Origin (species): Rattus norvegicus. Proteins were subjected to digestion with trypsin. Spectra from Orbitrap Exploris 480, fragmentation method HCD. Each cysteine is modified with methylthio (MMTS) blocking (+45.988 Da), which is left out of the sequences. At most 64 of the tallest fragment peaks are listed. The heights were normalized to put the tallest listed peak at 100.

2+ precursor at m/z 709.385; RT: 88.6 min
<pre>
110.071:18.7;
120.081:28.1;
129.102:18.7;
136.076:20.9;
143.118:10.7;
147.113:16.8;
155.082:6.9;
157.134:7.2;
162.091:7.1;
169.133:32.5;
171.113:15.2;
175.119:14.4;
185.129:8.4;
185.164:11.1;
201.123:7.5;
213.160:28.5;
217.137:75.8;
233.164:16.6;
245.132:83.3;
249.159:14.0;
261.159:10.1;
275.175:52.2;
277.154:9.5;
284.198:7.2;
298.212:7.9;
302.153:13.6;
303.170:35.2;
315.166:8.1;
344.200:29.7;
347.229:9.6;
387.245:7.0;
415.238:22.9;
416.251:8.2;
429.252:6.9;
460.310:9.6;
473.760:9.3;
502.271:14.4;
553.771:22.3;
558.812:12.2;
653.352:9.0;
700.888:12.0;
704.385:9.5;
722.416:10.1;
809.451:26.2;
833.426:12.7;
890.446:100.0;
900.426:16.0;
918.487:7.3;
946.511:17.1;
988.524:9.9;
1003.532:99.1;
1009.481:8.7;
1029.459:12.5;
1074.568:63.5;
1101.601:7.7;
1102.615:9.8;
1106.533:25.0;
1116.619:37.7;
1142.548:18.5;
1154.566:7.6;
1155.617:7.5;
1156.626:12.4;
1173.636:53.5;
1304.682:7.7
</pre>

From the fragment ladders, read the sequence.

For the precursor at m/z 709.385 in charge state 2+, the neutral mass is 1416.755 Da.

We read the y series from the C-terminus, starting from water plus a proton (19.018):
y1 147.113: +128.095 = K
y3 347.229: +200.116 = tentatively L/I + S, or T + V, order unknown
y4 460.310: +113.081 = L/I
y6 704.385: +244.075 = tentatively D + E, or M(+15.99) + P, order unknown
y7 833.426: +129.041 = E
y8 890.446: +57.020 = G
y9 1003.532: +113.086 = L/I
y10 1074.568: +71.036 = A
y11 1173.636: +99.068 = V
y12 1304.682: +131.046 = M
End of the y ladder to MH+: 113.08 = L/I

b series from the N-terminal end, starting value H+ (1.007):
b2 245.132: +244.125 = tentatively F + P, or L/I + M, order unknown
b3 344.200: +99.068 = V
b4 415.238: +71.038 = A

That gives LMVALGE{244.075}L{200.116}K; these steps do not settle the rest. Read L as L or I.

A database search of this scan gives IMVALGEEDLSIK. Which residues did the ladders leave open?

Gap 244.075 -> ED (244.070)
Gap 200.116 -> SI (200.116)
The whole peptide comes to 1416.753 Da, against 1416.755 measured.

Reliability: 99%
Fragment assignments:
  129.102 y1-H2O
  143.118 internal VA-CO
  147.113 y1
  157.134 internal AL-CO
  171.113 internal VA
  185.129 internal AL
  201.123 internal LS
  217.137 a2
  245.132 b2
  284.198 internal VAL
  302.153 internal MVA
  344.200 b3
  347.229 y3
  387.245 a4
  415.238 b4
  460.310 y4
  502.271 y9²⁺
  704.385 y6
  833.426 y7
  890.446 y8
  1003.532 y9
  1074.568 y10
  1155.617 y11-H2O
  1173.636 y11
  1304.682 y12